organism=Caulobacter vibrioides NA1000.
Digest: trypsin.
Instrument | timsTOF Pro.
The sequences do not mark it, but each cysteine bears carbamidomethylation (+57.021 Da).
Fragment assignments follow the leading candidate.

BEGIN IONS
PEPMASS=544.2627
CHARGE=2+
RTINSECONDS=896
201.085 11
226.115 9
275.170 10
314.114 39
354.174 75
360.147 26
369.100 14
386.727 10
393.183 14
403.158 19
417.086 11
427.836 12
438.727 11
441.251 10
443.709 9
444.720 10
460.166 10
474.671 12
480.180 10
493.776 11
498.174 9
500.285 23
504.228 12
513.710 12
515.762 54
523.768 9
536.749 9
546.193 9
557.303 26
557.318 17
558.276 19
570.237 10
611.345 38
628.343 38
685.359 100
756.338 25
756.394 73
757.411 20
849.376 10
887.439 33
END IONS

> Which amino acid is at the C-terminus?
K, that is, lysine.

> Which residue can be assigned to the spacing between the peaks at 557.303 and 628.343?
The observed gap, 71.040, agrees with the residue mass of alanine (A), 71.037.

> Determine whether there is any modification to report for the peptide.
None to report.

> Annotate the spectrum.
500.285 -> y5; 557.303 -> y6; 628.343 -> y7; 685.359 -> y8; 756.394 -> y9; 887.439 -> y10; 201.085 -> b2; 403.158 -> b4; 756.338 -> b9; 314.114 -> b3-H2O; 570.237 -> b7-H2O; 354.174 -> GPAQ internal

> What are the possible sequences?
EAMAGAGPAQGK, secure, 99%

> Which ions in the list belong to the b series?
b2, b4 and b9.

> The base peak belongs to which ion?
Ion y8 is the peak at m/z 685.359: the last 8 residues (GAGPAQGK), charge 1+.